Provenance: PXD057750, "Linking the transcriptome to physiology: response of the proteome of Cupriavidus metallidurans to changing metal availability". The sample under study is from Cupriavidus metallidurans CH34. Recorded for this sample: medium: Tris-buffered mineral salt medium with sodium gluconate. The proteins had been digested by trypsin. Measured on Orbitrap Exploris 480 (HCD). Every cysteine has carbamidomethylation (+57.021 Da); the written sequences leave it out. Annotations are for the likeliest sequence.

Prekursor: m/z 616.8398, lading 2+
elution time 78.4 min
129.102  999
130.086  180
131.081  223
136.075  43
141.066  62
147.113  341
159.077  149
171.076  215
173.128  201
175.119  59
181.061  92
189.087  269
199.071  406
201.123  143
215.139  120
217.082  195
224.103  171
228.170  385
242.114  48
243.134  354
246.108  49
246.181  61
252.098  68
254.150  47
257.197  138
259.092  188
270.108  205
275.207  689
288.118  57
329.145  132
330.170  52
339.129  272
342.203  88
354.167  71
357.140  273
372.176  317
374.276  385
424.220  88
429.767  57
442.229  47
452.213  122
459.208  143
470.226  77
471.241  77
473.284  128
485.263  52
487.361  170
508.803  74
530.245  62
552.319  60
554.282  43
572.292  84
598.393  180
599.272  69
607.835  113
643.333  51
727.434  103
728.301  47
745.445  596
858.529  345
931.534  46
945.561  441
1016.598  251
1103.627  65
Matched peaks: {"129.102": "y1-H2O", "275.207": "y2", "745.445": "y6", "945.561": "y8", "199.071": "b2-H2O", "374.276": "y3", "228.170": "internal VK", "243.134": "internal LE", "858.529": "y7", "147.113": "y1", "372.176": "internal LEE", "357.140": "b4-H2O", "189.087": "a2", "1016.598": "y9", "131.081": "internal SA-CO", "270.108": "b3-H2O", "173.128": "internal SL-CO", "217.082": "b2", "259.092": "internal EE", "598.393": "y5-H2O", "130.086": "y1-NH3", "487.361": "y4", "159.077": "internal SA", "201.123": "internal SL", "459.208": "internal SLEE", "257.197": "y2-H2O", "473.284": "y8²⁺", "215.139": "internal LE-CO", "607.835": "precursor-H2O²⁺", "727.434": "y6-H2O", "342.203": "internal EIV", "471.241": "internal EEIV", "470.226": "b5-H2O", "508.803": "y9²⁺", "354.167": "internal LEE-H2O", "599.272": "b6-H2O", "1103.627": "y10", "141.066": "internal SA-H2O", "552.319": "y10²⁺", "429.767": "y7²⁺", "288.118": "b3", "485.263": "internal LEEI", "246.108": "internal SAS"}
Best match: ESASLEEIVKK
Estimated confidence: very strong
PTMs: none; Molecular formula: C53H93N13O20; Calculated monoisotopic mass: 1231.6660 Da; Precursor error: -0.8 ppm; Protein: Superoxide dismutase (sodB, Q1LR01); Protein's organism: Cupriavidus metallidurans; Neutral mass: 1231.665 Da